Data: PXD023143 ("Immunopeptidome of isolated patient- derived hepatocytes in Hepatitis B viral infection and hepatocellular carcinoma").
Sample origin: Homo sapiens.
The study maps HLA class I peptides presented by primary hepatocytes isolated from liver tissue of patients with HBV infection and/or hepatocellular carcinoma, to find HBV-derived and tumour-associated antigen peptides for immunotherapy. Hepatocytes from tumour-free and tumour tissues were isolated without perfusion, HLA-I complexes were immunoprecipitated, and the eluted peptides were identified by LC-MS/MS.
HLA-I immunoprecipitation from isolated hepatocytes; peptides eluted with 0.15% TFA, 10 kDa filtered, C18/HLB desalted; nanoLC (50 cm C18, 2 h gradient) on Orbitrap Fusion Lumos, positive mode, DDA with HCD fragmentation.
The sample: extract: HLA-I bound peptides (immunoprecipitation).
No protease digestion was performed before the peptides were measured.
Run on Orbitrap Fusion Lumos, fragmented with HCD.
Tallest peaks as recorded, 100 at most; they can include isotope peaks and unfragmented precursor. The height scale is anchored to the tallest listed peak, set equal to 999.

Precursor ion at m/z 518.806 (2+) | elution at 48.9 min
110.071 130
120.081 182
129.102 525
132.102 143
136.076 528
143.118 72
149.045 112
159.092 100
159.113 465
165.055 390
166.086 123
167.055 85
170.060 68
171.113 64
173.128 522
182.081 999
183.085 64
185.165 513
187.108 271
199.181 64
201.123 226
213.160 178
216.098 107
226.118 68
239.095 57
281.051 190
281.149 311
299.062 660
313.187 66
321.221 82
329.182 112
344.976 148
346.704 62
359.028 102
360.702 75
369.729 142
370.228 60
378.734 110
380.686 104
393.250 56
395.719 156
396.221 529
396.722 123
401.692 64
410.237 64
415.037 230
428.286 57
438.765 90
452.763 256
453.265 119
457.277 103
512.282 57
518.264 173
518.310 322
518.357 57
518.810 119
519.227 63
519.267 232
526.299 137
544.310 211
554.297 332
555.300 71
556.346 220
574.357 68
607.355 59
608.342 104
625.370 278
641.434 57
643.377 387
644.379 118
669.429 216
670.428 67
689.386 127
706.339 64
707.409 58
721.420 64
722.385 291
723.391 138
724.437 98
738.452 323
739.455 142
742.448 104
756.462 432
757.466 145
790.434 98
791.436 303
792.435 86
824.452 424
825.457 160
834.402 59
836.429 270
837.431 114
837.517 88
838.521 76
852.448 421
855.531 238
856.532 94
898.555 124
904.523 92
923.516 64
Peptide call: LVKSQISVY
Probability correct: 0.99
Other contenders: n/a
PTMs: none
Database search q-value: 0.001
Species: Homo sapiens
Precursor neutral mass: 1035.597 Da
Order taken from the database: K3-S4
Interpreted peaks: 136.076 Imm-Y, 182.081 y1, 183.085 y1 isotope, 185.165 a2, 213.160 b2, 281.149 y2, 329.182 internal-SQI, 369.729 b7-H2O^2+, 370.228 b7-H2O^2+ isotope, 378.734 b7^2+, 428.286 b4, 457.277 internal-KSQI, 556.346 b5, 641.434 a6, 669.429 b6, 670.428 b6 isotope, 738.452 b7-H2O, 739.455 b7-H2O isotope, 756.462 b7, 757.466 b7 isotope, 824.452 y7, 825.457 y7 isotope, 837.517 b8-H2O, 838.521 b8-H2O isotope, 855.531 b8, 856.532 b8 isotope, 923.516 y8